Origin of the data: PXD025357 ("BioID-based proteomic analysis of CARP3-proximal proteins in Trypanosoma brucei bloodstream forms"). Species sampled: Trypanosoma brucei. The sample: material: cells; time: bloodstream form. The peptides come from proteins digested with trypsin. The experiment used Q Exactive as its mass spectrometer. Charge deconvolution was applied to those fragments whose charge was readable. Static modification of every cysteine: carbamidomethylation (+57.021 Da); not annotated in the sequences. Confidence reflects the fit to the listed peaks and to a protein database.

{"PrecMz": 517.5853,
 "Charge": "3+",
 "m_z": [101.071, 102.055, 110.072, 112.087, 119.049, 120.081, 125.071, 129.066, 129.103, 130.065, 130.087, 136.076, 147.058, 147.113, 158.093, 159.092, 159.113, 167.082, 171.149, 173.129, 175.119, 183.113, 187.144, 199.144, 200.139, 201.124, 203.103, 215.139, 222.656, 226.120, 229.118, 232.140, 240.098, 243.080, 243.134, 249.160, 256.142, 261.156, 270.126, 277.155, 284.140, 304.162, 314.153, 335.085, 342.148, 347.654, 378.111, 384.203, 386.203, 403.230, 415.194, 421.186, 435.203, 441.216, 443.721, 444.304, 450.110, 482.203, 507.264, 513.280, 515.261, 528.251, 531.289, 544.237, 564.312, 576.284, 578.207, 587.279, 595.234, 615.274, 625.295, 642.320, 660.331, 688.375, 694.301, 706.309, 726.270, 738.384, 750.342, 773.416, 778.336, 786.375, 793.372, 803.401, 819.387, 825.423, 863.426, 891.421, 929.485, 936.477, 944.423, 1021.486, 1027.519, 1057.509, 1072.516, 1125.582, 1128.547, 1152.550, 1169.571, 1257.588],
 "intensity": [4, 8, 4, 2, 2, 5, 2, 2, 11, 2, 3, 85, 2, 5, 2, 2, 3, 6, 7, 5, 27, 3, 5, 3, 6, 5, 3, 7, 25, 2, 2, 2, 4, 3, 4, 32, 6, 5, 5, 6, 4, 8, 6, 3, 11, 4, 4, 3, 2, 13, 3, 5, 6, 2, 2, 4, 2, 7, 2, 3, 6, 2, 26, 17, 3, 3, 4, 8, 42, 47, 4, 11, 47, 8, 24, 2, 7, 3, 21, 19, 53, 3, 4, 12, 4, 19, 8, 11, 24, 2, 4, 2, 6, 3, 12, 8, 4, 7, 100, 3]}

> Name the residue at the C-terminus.
Arginine, i.e. R.

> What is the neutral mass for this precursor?
1549.734 Da, which is the difference m/z − 1.00728 multiplied by 3.

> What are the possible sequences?
* REEEAYLEQVER, almost certain

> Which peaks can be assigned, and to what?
{"imm. Q": 101.071, "imm. E": 102.055, "imm. R-NH3": 112.087, "imm. Y": 136.076, "y1-NH3": 158.093, "y1": 175.119, "y2": 304.162, "y3-NH3": 386.203, "y3": 403.230, "b3": 415.194, "y4-H2O": 513.280, "y4": 531.289, "b4": 544.237, "a5": 587.279, "b5": 615.274, "y5-H2O": 642.320, "y5": 660.331, "a6": 750.342, "y6": 773.416, "b6": 778.336, "a7": 863.426, "b7": 891.421, "y7": 936.477}

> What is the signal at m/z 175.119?
m/z 175.119: y1, the last residue (R), charge 1+.

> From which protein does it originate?
PIH1 N-terminal domain-containing protein (Tb10.389.0670, Q388W0), residues 56 to 67.

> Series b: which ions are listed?
b3, b4, b5, b6 and b7.

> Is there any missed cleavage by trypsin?
Uncut after R1; total 1.